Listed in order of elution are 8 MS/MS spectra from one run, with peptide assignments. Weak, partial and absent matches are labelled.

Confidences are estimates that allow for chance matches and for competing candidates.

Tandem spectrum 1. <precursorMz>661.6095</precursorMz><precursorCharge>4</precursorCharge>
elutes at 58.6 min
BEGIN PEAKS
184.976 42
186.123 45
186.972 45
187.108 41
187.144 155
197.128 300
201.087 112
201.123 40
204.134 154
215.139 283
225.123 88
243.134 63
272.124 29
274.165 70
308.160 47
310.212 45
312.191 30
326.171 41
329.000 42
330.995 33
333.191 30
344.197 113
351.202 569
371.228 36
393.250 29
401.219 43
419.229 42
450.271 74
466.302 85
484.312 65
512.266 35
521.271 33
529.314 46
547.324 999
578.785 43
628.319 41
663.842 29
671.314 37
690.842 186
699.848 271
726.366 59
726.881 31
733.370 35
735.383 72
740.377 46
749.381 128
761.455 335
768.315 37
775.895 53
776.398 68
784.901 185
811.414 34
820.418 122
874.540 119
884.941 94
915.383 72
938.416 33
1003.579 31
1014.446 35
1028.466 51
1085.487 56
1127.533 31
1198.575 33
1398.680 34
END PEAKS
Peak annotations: 204.134 y2 +GK, 351.202 y3 +F, 450.271 y4 +V, 547.324 y5 +P, 274.165 y5(2+), 761.455 y7 +TL, 874.540 y8 +L, 1003.579 y9 +E, 243.134 b2 +EI, 371.228 b3 +K, 484.312 b4 +L, 521.271 b9(2+), 1398.680 b12 +IED, 699.848 b12(2+), 749.381 b13(2+) +V, 784.901 b14(2+) +A, 820.418 b15(2+) +A, 884.941 b16(2+) +E, 186.123 y2-H2O, 187.108 y2-NH3, 333.191 y3-H2O, 225.123 b2-H2O, 466.302 b4-H2O, 512.266 b9-H2O(2+), 690.842 b12-H2O(2+), 740.377 b13-H2O(2+), 775.895 b14-H2O(2+), 811.414 b15-H2O(2+), 215.139 a2, 197.128 int(PV), 201.087 int(AE), 272.124 int(AAE), 310.212 int(LPV), 312.191 int(TLP), 344.197 int(PVF), 401.219 int(PVFG), 776.398 b14-H2O(2+) isotope
Sequence: EIKLFGESHIEDVAAELTLPVFGK picked at isotope +1
Est. probability: 99%
Could also be: none in contention
Order taken from the database: E1-I2, F5-H9, I10-D12, T18-L19, G23-K24

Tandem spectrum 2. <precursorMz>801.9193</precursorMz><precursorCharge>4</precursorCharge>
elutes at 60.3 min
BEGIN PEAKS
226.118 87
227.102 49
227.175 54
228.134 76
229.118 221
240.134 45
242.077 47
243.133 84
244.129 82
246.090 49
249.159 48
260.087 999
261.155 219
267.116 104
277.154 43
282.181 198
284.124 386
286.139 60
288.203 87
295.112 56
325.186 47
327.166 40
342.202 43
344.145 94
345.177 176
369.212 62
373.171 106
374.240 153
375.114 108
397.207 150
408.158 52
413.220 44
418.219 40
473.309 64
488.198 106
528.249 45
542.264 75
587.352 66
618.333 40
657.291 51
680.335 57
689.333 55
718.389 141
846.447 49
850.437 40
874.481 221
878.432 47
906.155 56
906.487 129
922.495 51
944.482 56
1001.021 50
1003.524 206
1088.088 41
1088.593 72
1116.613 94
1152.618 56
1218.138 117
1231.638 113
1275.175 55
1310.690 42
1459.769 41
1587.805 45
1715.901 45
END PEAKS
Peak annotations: 261.155 y2 +NK, 374.240 y3 +L, 473.309 y4 +V, 587.352 y5 +N, 718.389 y6 +M, 874.481 y8 +GV, 1003.524 y9 +E, 1116.613 y10 +I, 1231.638 y11 +D, 1587.805 y14 +ENL, 1715.901 y15 +K, 922.495 y16(2+) +K, 1088.088 y19(2+) +FIA, 1152.618 y20(2+) +E, 1218.138 y21(2+) +M, 906.155 y24(3+) +PAI, 260.087 b3 +SGD, 373.171 b4 +I, 488.198 b5 +D, 244.129 y2-NH3, 242.077 b3-H2O, 345.177 a4, 228.134 int(NL), 229.118 int(DI), 243.133 int(IE), 246.090 int(MN), 282.181 int(PAI), 284.124 int(DPA), 286.139 int(GDI), 342.202 int(LDI), 344.145 int(DID), 397.207 int(IDPA), 408.158 int(MEF), 413.220 int(PAIM), 542.264 int(PAIME), 689.333 int(PAIMEF), 906.487 y24(3+) isotope, 1088.593 y19(2+) isotope
Sequence: SGDIDPAIMEFIAKKENLDIEGVMNVLNK picked at isotope +1
Est. probability: 99%
Could also be: none in contention
Order taken from the database: S1-D3, P6-I8, F11-A13, E16-L18, G22-V23, N28-K29

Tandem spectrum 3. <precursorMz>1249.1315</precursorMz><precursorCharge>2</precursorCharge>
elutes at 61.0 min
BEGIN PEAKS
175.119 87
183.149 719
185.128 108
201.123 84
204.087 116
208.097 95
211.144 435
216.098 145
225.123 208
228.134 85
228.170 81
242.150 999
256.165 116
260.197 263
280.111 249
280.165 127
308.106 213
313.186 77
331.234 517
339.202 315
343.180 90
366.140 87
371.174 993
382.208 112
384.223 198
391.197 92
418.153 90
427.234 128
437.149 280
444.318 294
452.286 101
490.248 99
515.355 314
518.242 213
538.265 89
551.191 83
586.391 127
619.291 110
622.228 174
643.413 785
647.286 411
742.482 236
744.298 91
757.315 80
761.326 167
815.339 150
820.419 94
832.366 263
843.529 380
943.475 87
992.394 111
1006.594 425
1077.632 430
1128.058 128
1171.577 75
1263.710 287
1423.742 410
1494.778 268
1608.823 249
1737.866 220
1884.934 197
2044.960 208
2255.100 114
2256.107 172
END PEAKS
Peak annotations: 260.197 y2 +IK, 331.234 y3 +A, 444.318 y4 +I, 515.355 y5 +A, 586.391 y6 +A, 643.413 y7 +G, 742.482 y8 +V, 843.529 y9 +T, 1006.594 y10 +Y, 1077.632 y11 +A, 1263.710 y12 +W, 1423.742 y13 +C(cam), 1494.778 y14 +A, 1608.823 y15 +N, 1737.866 y16 +E, 1884.934 y17 +F, 2044.960 y18 +C(cam), 2255.100 y20 +PI, 1128.058 y20(2+), 242.150 b2 +IQ, 339.202 b3 +P, 452.286 b4 +I, 225.123 b2-NH3, 183.149 int(PI-CO), 185.128 int(AI), 201.123 int(TV), 211.144 int(PI), 228.134 int(VGA), 256.165 int(AAI), 280.111 int(C(cam)F-CO), 308.106 int(C(cam)F), 313.186 int(GAAI), 371.174 int(PIC(cam)), 418.153 int(AC(cam)W), 437.149 int(C(cam)FE), 518.242 int(PIC(cam)F), 551.191 int(C(cam)FEN), 647.286 int(PIC(cam)FE), 761.326 int(PIC(cam)FEN), 2256.107 y20 isotope
Sequence: IQPIC(cam)FENAC(cam)WAYTVGAAIAIK picked at isotope +1
Est. probability: 99%
Could also be: none in contention
Order taken from the database: I1-Q2, I21-K22

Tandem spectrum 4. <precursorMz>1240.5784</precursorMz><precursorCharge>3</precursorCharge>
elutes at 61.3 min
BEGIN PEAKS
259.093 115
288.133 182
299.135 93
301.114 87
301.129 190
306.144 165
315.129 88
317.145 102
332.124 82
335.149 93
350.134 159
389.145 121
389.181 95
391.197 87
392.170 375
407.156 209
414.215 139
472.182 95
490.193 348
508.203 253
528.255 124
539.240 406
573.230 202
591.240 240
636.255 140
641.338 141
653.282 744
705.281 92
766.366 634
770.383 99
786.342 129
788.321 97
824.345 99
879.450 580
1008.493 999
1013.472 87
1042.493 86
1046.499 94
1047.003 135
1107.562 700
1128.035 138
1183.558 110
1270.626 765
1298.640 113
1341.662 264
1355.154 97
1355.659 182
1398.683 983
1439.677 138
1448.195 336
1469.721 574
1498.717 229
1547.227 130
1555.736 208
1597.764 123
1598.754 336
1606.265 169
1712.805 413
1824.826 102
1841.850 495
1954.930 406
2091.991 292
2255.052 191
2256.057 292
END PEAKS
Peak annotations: 335.149 y2 +C(cam)R, 392.170 y3 +G, 539.240 y4 +F, 653.282 y5 +N, 766.366 y6 +L, 879.450 y7 +I, 1008.493 y8 +E, 1107.562 y9 +V, 1270.626 y10 +Y, 1341.662 y11 +A, 1398.683 y12 +G, 1469.721 y13 +A, 1598.754 y14 +E, 1712.805 y15 +N, 1841.850 y16 +E, 1954.930 y17 +L, 2091.991 y18 +H, 1046.499 y18(2+), 2255.052 y19 +Y, 1128.035 y19(2+), 1355.154 y23(2+), 1448.195 y25(2+) +GE, 1498.717 y26(2+) +T, 1555.736 y27(2+) +N, 1606.265 y28(2+) +T, 350.134 b3 +SDF, 407.156 b4 +G, 508.203 b5 +T, 824.345 b8 +TNT, 636.255 y5-NH3, 1824.826 y16-NH3, 1439.677 y25-NH3(2+), 1547.227 y27-NH3(2+), 332.124 b3-H2O, 389.145 b4-H2O, 490.193 b5-H2O, 591.240 b6-H2O, 705.281 b7-H2O, 288.133 int(FGT-H2O), 299.135 int(TTN-H2O), 301.114 int(GEN), 301.129 int(YH), 306.144 int(FGT), 315.129 int(NEA), 317.145 int(TTN), 391.197 int(NIY), 414.215 int(IYH), 528.255 int(NIYH), 1047.003 y18(2+) isotope, 1355.659 y23(2+) isotope, 2256.057 y19 isotope
Sequence: SDFGTTNTGENINIYHLENEAGAYVEILNFGC(cam)R picked at isotope +1
Est. probability: 99%
Could also be: none in contention
Order taken from the database: S1-F3, G9-E10, N11-I14, C32-R33

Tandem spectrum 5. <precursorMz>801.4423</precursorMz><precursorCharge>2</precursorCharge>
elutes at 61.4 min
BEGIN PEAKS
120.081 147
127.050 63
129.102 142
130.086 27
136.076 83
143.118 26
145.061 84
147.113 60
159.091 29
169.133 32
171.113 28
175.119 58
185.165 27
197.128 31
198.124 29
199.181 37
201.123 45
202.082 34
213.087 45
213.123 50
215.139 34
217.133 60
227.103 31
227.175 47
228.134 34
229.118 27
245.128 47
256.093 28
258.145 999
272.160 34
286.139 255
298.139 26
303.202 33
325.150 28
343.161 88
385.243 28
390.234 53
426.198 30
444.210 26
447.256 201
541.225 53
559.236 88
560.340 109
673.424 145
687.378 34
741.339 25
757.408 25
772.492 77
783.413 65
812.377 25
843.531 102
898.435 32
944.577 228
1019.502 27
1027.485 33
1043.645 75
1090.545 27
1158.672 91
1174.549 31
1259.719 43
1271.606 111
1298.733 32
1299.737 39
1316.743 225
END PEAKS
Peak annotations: 147.113 y1 +K, 303.202 y3 +GV, 390.234 y4 +S, 447.256 y5 +G, 560.340 y6 +I, 673.424 y7 +L, 772.492 y8 +V, 843.531 y9 +A, 944.577 y10 +T, 1043.645 y11 +V, 1158.672 y12 +D, 1259.719 y13 +T, 1316.743 y14 +G, 286.139 b2 +(cam)-DL, 343.161 b3 +G, 444.210 b4 +T, 559.236 b5 +D, 129.102 y1-H2O, 130.086 y1-NH3, 1298.733 y14-H2O, 325.150 b3-H2O, 426.198 b4-H2O, 541.225 b5-H2O, 741.339 b7-H2O, 812.377 b8-H2O, 145.061 a1, 258.145 a2, 143.118 int(LG-CO), 171.113 int(LG), 199.181 int(LI-CO), 201.123 int(VT), 202.082 int(GSG), 227.175 int(LI), 272.160 int(LGT), 385.243 int(TAVL), 1299.737 y14-H2O isotope
Sequence: (cam)-DLGTDVTAVLIGSGVK
Est. probability: 50%
Could also be: D(cam)LGTDVTAVLIGSGVK (confidence 15%)

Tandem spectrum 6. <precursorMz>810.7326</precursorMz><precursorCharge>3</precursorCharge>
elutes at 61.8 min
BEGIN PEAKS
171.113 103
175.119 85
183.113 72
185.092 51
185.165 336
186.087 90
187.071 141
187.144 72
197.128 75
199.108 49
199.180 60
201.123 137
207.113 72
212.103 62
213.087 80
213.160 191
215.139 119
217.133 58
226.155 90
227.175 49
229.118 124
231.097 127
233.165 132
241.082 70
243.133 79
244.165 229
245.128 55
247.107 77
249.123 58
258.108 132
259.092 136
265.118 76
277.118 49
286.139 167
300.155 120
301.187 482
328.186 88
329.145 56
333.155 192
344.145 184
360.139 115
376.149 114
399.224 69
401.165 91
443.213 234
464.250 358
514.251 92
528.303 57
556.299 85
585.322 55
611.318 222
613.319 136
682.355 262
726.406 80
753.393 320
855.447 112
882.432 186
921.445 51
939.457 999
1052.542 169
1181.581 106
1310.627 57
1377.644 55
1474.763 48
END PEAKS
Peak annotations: 244.165 y2 +PK, 301.187 y3 +G, 464.250 y4 +Y, 611.318 y5 +F, 682.355 y6 +A, 753.393 y7 +A, 882.432 y8 +E, 939.457 y9 +G, 1052.542 y10 +I, 1181.581 y11 +E, 1310.627 y12 +E, 213.160 b2 +VL, 328.186 b3 +D, 443.213 b4 +D, 556.299 b5 +I, 613.319 b6 +G, 726.406 b7 +I, 855.447 b8 +E, 1377.644 b12, 226.155 y2-H2O, 921.445 y9-H2O, 185.165 a2, 528.303 a5, 585.322 a6, 171.113 int(IG), 187.071 int(GE), 201.123 int(LD-CO), 213.087 int(TE-H2O), 215.139 int(IE-CO), 229.118 int(LD), 231.097 int(TE), 241.082 int(EE-H2O), 243.133 int(IE), 247.107 int(YT-H2O), 258.108 int(GEA), 259.092 int(EE), 265.118 int(YT), 286.139 int(DIG), 300.155 int(GIE), 329.145 int(GEAA), 344.145 int(LDD), 360.139 int(TEE), 399.224 int(DIGI), 401.165 int(DDIG)
Sequence: VLDDIGIEYTEEIGEAAFYGPK picked at isotope +1
Est. probability: 99%
Could also be: none in contention
Order taken from the database: V1-L2, Y9-T10, P21-K22

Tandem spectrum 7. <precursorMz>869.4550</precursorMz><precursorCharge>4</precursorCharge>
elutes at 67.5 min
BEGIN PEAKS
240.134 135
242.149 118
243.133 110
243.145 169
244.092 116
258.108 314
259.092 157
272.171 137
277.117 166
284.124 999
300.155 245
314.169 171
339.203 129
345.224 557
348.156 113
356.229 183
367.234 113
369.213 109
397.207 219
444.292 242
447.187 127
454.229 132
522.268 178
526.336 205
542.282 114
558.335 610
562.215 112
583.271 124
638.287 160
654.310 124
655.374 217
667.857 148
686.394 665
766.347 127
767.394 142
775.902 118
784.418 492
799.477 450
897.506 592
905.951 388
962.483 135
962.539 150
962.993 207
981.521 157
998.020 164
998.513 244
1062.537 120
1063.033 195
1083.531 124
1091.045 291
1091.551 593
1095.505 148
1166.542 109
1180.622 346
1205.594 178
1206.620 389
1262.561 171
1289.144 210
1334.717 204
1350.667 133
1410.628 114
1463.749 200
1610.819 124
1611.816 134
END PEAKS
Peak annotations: 345.224 y3 +LGR, 444.292 y4 +V, 558.335 y5 +N, 686.394 y6 +Q, 799.477 y7 +L, 962.539 y8 +Y, 1206.620 y10 +DE, 1334.717 y11 +K, 667.857 y11(2+), 1463.749 y12 +E, 1610.819 y13 +F, 905.951 y15(2+) +AE, 962.483 y16(2+) +L, 998.020 y17(2+) +A, 1062.537 y18(2+) +E, 1091.045 y19(2+) +G, 1289.144 y23(2+), 243.145 b2 +NK, 356.229 b3 +L, 526.336 b5 +GI, 655.374 b6 +E, 784.418 b7 +E, 897.506 b8 +L, 1180.622 b11 +PAD, 775.902 b15(2+), 339.203 b3-NH3, 767.394 b7-NH3, 242.149 int(LQ), 243.133 int(IE), 258.108 int(GEA), 259.092 int(EE), 277.117 int(EF), 284.124 int(PAD), 300.155 int(GIE), 314.169 int(EAL), 348.156 int(AEF), 397.207 int(LPAD), 454.229 int(PADLG), 583.271 int(PADLGE), 962.993 y16(2+) isotope, 998.513 y17(2+) isotope, 1063.033 y18(2+) isotope, 1091.551 y19(2+) isotope, 1611.816 y13 isotope
Sequence: NKLGIEELPADLGEALAEFEKDEYLQNVLGR picked at isotope +1
Est. probability: 99%
Could also be: none in contention
Order taken from the database: N1-K2, G4-I5, P9-D11, A17-E18, D22-E23, L29-R31

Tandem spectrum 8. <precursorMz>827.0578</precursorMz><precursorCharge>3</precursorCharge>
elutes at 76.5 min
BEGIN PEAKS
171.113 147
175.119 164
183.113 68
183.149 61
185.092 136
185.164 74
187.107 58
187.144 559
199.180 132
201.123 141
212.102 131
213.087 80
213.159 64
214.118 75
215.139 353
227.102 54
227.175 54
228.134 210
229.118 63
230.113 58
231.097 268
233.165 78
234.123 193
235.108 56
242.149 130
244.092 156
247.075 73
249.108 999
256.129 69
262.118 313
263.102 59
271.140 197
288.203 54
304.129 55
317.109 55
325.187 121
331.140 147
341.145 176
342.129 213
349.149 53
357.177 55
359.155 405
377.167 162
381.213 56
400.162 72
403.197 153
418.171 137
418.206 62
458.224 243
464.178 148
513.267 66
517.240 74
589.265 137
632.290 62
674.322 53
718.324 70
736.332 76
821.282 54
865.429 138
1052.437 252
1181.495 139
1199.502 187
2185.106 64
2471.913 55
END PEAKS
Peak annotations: 249.108 y2 +TE, 377.167 y3 +Q, 215.139 b2 +TL, 458.224 b4 +QD, 589.265 b5 +M, 736.332 b6 +F, 1052.437 b10, 1199.502 b11 +F, 231.097 y2-H2O, 359.155 y3-H2O, 632.290 y6-H2O, 325.187 b3-H2O, 718.324 b6-H2O, 1181.495 b11-H2O, 187.144 a2, 185.164 int(IV-CO), 187.107 int(SV), 212.102 int(QT-H2O), 213.159 int(IV), 214.118 int(VN), 228.134 int(VQ), 230.113 int(QT), 234.123 int(NF-CO), 235.108 int(FS), 242.149 int(LQ), 244.092 int(QD), 247.075 int(DM), 262.118 int(NF), 263.102 int(DF), 271.140 int(GVN), 317.109 int(GGSD), 331.140 int(NFS-H2O), 349.149 int(NFS), 357.177 int(LQD), 418.206 int(GVNF)
Sequence: TLQDMFGGSDFIVGVNFSSVQTE picked at isotope +1
Est. probability: 85%
Could also be: none in contention
Order taken from the database: T1-L2, Q3-D4, G7-D10, I12-V20, T22-E23

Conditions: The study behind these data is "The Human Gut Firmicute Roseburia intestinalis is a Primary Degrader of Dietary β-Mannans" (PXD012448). The material is from Roseburia intestinalis L1-82. Experimental condition: strain: L1-82; genome: PRJNA30005; medium: YCFA with 0.5% glucose; time: mid-exponential phase. The proteins were cleaved with trypsin. Acquired on Q Exactive with HCD.